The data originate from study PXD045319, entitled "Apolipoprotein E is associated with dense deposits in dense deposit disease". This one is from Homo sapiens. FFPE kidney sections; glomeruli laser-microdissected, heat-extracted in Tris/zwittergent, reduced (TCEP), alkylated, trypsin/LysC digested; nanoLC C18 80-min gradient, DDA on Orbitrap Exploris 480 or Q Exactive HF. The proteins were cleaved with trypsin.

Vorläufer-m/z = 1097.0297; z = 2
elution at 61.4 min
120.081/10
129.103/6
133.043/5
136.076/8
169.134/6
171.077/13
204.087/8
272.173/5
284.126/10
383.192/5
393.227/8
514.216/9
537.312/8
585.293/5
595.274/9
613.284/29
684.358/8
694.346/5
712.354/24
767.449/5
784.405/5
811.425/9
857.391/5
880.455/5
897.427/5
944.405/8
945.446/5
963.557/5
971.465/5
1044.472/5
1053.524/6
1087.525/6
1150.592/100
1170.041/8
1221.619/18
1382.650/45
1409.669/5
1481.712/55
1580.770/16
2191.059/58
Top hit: none found
Neutral mass: 2192.045 Da